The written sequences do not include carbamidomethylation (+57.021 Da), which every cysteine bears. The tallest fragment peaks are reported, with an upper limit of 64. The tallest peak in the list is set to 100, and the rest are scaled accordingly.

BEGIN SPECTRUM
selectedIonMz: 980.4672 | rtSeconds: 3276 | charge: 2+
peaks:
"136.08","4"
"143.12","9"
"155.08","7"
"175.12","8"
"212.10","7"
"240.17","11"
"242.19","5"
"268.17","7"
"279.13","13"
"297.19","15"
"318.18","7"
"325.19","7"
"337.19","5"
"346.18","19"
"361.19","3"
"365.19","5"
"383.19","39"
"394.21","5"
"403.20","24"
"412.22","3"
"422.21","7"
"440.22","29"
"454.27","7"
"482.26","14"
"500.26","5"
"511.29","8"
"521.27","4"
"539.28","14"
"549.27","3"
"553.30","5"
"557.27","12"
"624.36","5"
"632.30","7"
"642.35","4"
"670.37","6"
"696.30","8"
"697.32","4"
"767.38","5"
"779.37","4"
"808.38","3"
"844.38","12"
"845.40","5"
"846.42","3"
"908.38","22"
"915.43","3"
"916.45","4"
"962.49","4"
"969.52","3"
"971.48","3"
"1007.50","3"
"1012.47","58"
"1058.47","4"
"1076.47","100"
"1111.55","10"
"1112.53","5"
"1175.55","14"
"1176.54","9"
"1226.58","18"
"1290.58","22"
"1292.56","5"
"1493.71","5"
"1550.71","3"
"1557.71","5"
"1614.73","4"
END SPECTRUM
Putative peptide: [+27.9949]-GFIGPGIDVPAPDM[+15.9949]STGER, high, 90%
Mods: formylation on the N-terminus and oxidation on M14; Calculated monoisotopic mass: 1958.9044 Da; Mass error: +7.9 ppm; Bonds covered: 12 of 18
Assigned peaks: 155.08 GP internal, 175.12 y1, 212.10 GPG internal, 268.17 IGP internal, 318.18 a3, 325.19 IGPG internal, 346.18 b3, 361.19 y3, 383.19 PGID internal, 403.20 b4, 482.26 PGIDV internal, 500.26 b5, 549.27 y5, 557.27 b6, 632.30 y6-CH4SO, 670.37 b7, 696.30 y6, 767.38 b8-H2O, 779.37 y15 2+, 844.38 y8-CH4SO, 908.38 y8, 915.43 y9-CH4SO, 971.48 precursor-H2O 2+, 1012.47 y10-CH4SO, 1058.47 y10-H2O, 1076.47 y10, 1111.55 y11-CH4SO, 1175.55 y11, 1226.58 y12-CH4SO, 1290.58 y12, 1557.71 y15, 1614.73 y16

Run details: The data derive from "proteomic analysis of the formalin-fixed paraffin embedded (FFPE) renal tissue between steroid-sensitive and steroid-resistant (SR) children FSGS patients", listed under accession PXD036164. The sample was prepared from Homo sapiens. Recorded for this sample: material: kidney biopsy, formalin-fixed paraffin-embedded; clinical group: focal segmental glomerulosclerosis (children). The proteins had been digested by trypsin. How were the spectra acquired? On Q Exactive HF, using HCD.